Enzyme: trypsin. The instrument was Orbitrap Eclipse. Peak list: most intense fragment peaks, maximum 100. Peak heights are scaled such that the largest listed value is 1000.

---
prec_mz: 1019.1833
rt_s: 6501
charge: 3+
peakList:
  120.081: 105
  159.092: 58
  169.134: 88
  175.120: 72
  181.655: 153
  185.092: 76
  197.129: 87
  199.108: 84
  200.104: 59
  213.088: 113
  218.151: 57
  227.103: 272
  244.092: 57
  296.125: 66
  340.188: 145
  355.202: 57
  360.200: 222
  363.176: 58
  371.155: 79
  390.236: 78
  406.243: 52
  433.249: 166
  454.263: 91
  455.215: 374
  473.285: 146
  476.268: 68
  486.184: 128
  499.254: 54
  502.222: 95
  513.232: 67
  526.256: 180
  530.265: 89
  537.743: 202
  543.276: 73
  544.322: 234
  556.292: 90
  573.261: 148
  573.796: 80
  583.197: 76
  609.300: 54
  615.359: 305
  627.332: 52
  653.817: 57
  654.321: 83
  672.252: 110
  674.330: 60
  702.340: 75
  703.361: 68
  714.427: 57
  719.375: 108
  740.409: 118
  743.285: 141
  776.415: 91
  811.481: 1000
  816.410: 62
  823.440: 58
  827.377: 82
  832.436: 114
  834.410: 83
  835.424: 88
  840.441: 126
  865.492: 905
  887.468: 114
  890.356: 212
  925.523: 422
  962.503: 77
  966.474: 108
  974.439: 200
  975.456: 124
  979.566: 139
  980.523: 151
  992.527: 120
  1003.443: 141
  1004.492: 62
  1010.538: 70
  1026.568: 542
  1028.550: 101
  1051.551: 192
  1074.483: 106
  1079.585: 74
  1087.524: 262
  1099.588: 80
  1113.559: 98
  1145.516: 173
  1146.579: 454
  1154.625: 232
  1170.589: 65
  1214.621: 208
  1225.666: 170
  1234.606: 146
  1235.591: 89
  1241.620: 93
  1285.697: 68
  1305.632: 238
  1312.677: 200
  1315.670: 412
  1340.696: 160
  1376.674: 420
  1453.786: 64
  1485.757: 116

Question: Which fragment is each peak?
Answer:
ion	m/z
y1	175.12
y3	360.20
y4	473.29
y5	544.32
y6	615.36
y7	714.43
y8	811.48
y8^2+	406.24
y9	925.52
y10	1026.57
y11	1154.63
y12	1225.67
y13	1340.70
y14	1453.79
y16^2+	840.44
b8	827.38
b9	974.44
b10	1087.52
b11	1234.61
b12	1305.63
b13	1376.67
b4-CH4SO	355.20
b13-CH4SO	1312.68
PEL internal	340.19
PELD internal	455.22
PELDA internal	526.26
immonium F	120.08

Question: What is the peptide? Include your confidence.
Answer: GLTM[+15.9949]AAEHFLFAAPELDAQTNPVAAINAR
How sure: confident

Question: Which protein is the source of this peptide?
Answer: ESX-3 secretion system protein EccC3 (eccC3, P9WNA9), residues 1022 to 1050.